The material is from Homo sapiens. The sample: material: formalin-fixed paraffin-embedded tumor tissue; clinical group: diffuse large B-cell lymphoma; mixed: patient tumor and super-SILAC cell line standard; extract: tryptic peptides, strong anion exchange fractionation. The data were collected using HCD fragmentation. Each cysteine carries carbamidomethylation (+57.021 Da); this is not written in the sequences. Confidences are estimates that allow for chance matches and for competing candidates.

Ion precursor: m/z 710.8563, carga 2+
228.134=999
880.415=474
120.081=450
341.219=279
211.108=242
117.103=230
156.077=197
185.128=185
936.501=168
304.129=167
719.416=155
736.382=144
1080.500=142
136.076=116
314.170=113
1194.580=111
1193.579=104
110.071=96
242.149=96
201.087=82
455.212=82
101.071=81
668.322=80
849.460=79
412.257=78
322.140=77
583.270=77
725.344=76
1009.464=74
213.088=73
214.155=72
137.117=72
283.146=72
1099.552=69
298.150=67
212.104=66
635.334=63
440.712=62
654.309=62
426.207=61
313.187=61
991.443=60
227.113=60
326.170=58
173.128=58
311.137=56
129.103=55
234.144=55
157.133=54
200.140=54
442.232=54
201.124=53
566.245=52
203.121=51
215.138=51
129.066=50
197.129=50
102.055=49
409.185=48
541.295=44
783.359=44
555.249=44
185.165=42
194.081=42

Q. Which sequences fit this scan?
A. VQLAEPDLEQAAH
Confidence: 0.99

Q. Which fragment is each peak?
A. 156.08 -> y(1) | 227.11 -> y(2) | 298.15 -> y(3) | 426.21 -> y(4) | 555.25 -> y(5) | 783.36 -> y(7) | 880.42 -> y(8) | 440.71 -> y(8)²⁺ | 1009.46 -> y(9) | 1080.50 -> y(10) | 1193.58 -> y(11) | 228.13 -> b(2) | 341.22 -> b(3) | 412.26 -> b(4) | 541.30 -> b(5) | 1194.58 -> b(11) | 409.19 -> y(4)-NH3 | 991.44 -> y(9)-H2O | 211.11 -> b(2)-NH3 | 200.14 -> a(2) | 157.13 -> int. LA-CO | 185.13 -> int. LA | 201.09 -> int. AE | 213.09 -> int. PD | 214.16 -> int. QL-CO | 242.15 -> int. QL | 313.19 -> int. QLA | 314.17 -> int. LAE | 326.17 -> int. PDL | 442.23 -> int. QLAE | 455.21 -> int. EPDL | 583.27 -> int. PDLEQ | 654.31 -> int. PDLEQA | 101.07 -> imm. Q | 102.06 -> imm. E | 110.07 -> imm. H

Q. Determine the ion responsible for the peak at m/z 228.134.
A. The signal at m/z 228.134 is annotated b(2): the first 2 residues (VQ), charge 1+.

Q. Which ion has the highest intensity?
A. Ion: b(2). m/z: 228.134. Corresponds to the first 2 residues (VQ), charge 1+.

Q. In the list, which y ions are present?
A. y1, y2, y3, y4, y5, y7, y8, y9, y10 and y11.